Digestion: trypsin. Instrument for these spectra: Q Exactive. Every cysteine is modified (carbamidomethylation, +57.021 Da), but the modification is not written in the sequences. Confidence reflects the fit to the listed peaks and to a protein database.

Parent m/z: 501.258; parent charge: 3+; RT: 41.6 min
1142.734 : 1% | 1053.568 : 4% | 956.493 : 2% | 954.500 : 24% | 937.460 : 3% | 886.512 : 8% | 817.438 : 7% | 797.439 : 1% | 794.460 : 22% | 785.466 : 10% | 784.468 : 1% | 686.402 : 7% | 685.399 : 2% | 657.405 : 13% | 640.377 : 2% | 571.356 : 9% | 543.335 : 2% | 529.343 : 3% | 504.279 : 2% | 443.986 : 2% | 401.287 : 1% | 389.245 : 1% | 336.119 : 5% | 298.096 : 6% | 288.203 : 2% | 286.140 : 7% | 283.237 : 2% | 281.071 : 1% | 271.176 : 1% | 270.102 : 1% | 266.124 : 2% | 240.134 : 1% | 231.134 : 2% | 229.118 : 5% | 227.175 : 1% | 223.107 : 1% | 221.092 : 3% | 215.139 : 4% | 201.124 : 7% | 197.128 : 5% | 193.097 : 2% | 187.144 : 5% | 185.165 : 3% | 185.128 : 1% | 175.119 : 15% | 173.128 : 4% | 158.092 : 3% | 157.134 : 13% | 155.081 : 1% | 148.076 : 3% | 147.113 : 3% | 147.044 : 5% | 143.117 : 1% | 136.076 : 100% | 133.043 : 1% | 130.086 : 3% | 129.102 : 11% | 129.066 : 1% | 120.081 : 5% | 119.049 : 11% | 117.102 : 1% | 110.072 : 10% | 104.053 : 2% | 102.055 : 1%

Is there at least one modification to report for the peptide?
No.

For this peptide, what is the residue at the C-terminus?
R, arginine.

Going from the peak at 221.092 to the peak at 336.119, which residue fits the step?
The gap equals 115.027 and corresponds to aspartate (D), which has a residue mass of 115.027.

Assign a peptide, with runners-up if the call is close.
1) YGDLVCHQQLLR: firm

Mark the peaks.
136.08 = immonium Y, 954.50 = y7, 794.46 = y6, 175.12 = y1, 657.41 = y5, 110.07 = immonium H, 286.14 = int(GDL), 201.12 = int(DL-CO), 298.10 = int(CH), 229.12 = int(DL), 336.12 = b3, 1053.57 = y8, 937.46 = y7-NH3, 221.09 = b2, 529.34 = y4, 158.09 = y1-NH3, 193.10 = a2, 266.12 = int(HQ), 640.38 = y5-NH3, 288.20 = y2, 270.10 = int(CH-CO), 133.04 = immonium C(cam), 401.29 = y3, 271.18 = y2-NH3, 227.18 = int(LL)